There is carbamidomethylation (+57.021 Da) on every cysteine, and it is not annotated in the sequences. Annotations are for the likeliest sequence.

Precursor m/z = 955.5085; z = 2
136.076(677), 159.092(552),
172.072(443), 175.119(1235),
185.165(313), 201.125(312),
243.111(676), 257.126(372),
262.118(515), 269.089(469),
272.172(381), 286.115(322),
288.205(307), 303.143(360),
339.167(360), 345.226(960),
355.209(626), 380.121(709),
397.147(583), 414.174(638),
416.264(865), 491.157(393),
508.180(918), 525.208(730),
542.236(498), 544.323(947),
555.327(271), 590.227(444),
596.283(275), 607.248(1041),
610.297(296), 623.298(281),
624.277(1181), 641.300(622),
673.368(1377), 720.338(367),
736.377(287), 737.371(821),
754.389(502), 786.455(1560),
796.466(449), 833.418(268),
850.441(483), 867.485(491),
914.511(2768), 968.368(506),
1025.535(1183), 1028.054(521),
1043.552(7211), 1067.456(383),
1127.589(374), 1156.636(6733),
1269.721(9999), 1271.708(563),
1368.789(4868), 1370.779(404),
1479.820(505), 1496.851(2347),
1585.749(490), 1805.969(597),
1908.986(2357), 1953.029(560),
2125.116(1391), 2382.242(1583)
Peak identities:
ion	m/z
y1	175.119
y2	288.205
y3	345.226
y4	416.264
y5	544.323
y6	673.368
y7	786.455
y8	914.511
y9	1043.552
y10	1156.636
y11	1269.721
y12	1368.789
y13	1496.851
b2	172.072
b3	286.115
b4	414.174
b5	542.236
b6	641.300
b7	754.389
y9-H2O	1025.535
y13-NH3	1479.820
b3-NH3	269.089
b4-NH3	397.147
b5-NH3	525.208
b6-H2O	623.298
b6-NH3	624.277
b7-H2O	736.377
b7-NH3	737.371
b8-NH3	850.441
internal NQ	243.111
internal QQ	257.126
Peptide call: GNNQQVLLEQLEQAGIR
Probability: 85%
Runners-up: GNNQQVILEQLEQAGIR 10%
The sequence fits with Ile and with Leu.
Modifications: none
Calculated mass: 1909.0017 Da
Explained intensity: 72%
Bond coverage: 15 of 16
Precursor neutral mass: 1909.002 Da
Residues the ladder does not order: G1-N2

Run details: The sample analysed here came from Enterobacter cloacae. Conditions of this sample: strain: ATCC 23355; material: cell lysate; extract: streptavidin enrichment of click-labelled proteins. Proteolysis: trypsin. Which instrument? Q Exactive Plus. Charge deconvolution was applied to those fragments whose charge was readable.